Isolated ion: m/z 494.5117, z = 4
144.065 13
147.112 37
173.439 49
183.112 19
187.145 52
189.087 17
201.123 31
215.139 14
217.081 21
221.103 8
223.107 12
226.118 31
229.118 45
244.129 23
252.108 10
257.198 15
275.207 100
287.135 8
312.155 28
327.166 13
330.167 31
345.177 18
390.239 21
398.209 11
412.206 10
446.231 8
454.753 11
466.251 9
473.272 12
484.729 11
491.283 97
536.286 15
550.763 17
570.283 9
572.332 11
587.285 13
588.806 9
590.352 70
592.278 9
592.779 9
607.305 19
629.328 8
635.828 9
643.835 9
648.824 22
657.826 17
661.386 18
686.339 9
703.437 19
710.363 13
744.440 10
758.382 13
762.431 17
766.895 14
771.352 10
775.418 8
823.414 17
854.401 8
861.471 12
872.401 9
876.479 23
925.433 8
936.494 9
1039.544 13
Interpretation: IDTLNKNHYNTAVTDKK
Posterior probability: 99%
Other candidates: none
Precursor error: +0.3 ppm | Matched intensity: 67% | Bond coverage: 13 of 16 | Protein match: Peptidase, U32 family (CD630_07030, Q189P9) | Species: Clostridioides difficile | Order not shown by the fragments: I1-D2, N5-N7
Fragment annotation:
mz,ion
147.112,y1+
187.145,internal-TL-CO
189.087,internal-DT-CO
201.123,a2+
215.139,internal-TL
217.081,internal-DT
229.118,b2+
244.129,internal-DK
252.108,internal-NH
257.198,y2-H2O+
275.207,y2+
287.135,internal-NTA
312.155,b3-H2O+
327.166,internal-TDK-H2O
330.167,b3+
345.177,internal-TDK
390.239,y3+
473.272,y4-H2O+
491.283,y4+
572.332,y5-H2O+
588.806,y10++
590.352,y5+
607.305,b10++
648.824,b11-H2O++
657.826,b11++
661.386,y6+
758.382,y13-NH3++
762.431,y7+
766.895,y13++
876.479,y8+
936.494,b8+
1039.544,y9+

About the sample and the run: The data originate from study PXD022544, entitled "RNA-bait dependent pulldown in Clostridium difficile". Sample from Clostridioides difficile 630. Conditions of this sample: strain: 630; material: cell lysate; extract: RNA-bait pull-down eluate (streptavidin beads). The protease here was trypsin. Acquisition: HCD on Orbitrap Fusion.